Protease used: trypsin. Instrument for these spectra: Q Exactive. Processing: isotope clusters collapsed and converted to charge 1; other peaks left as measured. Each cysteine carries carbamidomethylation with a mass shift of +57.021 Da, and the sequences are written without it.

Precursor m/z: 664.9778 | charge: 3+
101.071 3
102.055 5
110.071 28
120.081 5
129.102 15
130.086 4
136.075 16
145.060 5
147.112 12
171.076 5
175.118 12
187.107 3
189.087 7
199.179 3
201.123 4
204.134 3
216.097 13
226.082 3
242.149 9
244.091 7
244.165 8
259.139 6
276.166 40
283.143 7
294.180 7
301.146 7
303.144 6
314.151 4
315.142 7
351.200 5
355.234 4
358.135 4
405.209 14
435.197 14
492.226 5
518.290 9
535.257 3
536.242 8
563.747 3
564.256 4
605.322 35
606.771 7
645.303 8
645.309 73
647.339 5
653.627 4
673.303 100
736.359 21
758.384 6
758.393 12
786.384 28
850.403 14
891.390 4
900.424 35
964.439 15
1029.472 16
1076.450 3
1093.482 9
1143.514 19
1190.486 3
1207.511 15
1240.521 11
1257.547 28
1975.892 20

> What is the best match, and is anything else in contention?
YRDTHINENNMSIETR
Confidence: almost certain

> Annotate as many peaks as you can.
ion	m/z
b5+	673.303
a5+	645.309
y2+	276.166
y5+	605.322
b7+	900.424
b6+	786.384
H immonium	110.071
b10+	1257.547
y6+	736.359
b9+	1143.514
b8+	1029.472
Y immonium	136.075
y8+	964.439
y10+	1207.511
y3+	405.209
y7+	850.403
b3+	435.197
internal NE-CO	216.097
y1+	175.118
a6+	758.393
b10-NH3+	1240.521
y4+	518.290
y9+	1093.482
b4+	536.242
internal NE	244.091
y2-NH3+	259.139
b2-NH3+	303.144
E immonium	102.055
internal SI	201.123
internal NEN	358.135
y9-NH3+	1076.450
y10-NH3+	1190.486
internal NE-H2O	226.082
b9-NH3++	563.747